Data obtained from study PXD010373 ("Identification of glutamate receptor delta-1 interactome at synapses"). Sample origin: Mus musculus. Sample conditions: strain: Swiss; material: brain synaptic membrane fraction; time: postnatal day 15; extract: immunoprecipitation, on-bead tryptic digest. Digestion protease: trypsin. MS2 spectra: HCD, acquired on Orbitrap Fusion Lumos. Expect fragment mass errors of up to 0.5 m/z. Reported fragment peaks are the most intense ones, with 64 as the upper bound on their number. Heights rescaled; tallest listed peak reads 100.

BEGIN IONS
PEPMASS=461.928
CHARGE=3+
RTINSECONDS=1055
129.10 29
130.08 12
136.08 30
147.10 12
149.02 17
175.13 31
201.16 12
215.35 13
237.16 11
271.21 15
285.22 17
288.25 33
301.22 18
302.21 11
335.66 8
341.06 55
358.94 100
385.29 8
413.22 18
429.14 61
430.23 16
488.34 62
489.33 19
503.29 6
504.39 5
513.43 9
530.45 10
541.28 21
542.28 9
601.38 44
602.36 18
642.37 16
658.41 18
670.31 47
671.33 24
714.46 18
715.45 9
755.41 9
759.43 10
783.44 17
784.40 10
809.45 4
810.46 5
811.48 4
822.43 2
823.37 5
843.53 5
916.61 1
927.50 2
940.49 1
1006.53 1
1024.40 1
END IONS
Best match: SLNNIAGLAGNALR
Assignment confidence: 99%
Molecular formula: C58H102N20O19; Theoretical neutral mass: 1382.7630 Da; Bond coverage: 9 of 13; Protein: Voltage-gated potassium channel KCNC2 (Kcnc2, Q14B80); Protein positions: 604-617; Measured neutral mass: 1382.762 Da
Explained peaks: 175.13 (y1); 201.16 (b2); 215.35 (b4^2); 237.16 (y4^2); 271.21 (y2-NH3); 288.25 (y2); 301.22 (y6^2); 335.66 (b7^2); 429.14 (b4); 430.23 (b4 13C); 513.43 (b11^2); 530.45 (y5); 601.38 (y6); 602.36 (y6 13C); 670.31 (b7); 671.33 (b7 13C); 714.46 (y7); 715.45 (y7 13C); 783.44 (b8); 784.40 (b8 13C)